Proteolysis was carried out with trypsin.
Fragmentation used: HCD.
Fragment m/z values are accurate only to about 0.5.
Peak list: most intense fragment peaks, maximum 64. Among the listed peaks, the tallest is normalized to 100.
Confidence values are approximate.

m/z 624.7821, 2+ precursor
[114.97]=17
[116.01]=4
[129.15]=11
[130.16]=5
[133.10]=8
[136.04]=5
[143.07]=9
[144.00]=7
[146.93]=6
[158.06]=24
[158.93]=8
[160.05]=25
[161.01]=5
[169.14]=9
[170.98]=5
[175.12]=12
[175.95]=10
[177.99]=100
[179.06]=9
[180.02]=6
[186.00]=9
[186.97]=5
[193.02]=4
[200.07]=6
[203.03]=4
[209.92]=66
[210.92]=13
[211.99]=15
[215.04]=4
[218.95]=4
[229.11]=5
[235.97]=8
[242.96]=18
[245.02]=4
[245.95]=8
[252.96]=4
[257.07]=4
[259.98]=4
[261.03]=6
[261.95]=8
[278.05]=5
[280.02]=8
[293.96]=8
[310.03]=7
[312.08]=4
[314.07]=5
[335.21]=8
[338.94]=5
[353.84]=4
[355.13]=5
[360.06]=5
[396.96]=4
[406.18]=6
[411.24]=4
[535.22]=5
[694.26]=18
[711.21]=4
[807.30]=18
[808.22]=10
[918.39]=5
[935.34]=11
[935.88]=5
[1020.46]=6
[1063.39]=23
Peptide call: (+57.02)-GAGAQIC(+57.02)QAC(+57.02)R 85%
Formula: C47H81N19O17S2
Monoisotopic mass: 1247.5499 Da
Share of listed intensity explained: 28%
Bond coverage: 9 of 10
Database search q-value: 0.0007
Observed mass: 1247.550 Da
Ion assignments:
y1	175.12
y2	335.21
y3	406.18
y5	694.26
y6	807.30
y7	935.34
y9	1063.39
b1	114.97
b2	186.00
b3	242.96
b4	314.07
y7-NH3	918.39
a3	215.04
a2 or y1-NH3	158.06
y6 iso1	808.22